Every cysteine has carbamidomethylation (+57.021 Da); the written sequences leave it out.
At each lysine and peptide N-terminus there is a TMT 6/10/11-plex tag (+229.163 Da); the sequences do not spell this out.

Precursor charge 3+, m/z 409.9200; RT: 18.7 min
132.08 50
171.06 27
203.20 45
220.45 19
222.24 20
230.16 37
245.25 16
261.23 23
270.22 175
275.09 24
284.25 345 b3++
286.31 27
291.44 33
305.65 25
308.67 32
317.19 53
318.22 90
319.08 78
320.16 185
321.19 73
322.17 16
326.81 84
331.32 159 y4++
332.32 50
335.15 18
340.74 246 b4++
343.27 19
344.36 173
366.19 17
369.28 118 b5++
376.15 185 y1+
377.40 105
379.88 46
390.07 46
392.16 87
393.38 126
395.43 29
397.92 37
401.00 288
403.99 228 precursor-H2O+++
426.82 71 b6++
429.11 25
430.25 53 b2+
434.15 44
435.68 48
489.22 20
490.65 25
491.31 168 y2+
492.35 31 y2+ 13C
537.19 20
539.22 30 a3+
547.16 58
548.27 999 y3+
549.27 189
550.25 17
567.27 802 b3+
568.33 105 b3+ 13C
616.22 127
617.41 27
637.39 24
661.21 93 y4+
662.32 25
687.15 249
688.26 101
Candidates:
1. LSHIGDK	0.50
2. LSHLGDK	0.50
I/L variants: identical fragment masses.

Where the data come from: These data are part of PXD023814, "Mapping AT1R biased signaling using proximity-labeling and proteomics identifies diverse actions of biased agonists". The analysed material came from Homo sapiens. Conditions of this sample: material: cells (streptavidin-enriched proximity-labeled proteins); genotype: doxycycline-inducible AT1R-APEX overexpression; extract: biotin-streptavidin enrichment; method: TMT multiplexed labeling, Orbitrap. Digestion: trypsin. Ion dissociation was performed by CID. MS2 resolution: low (0.5 m/z tolerance).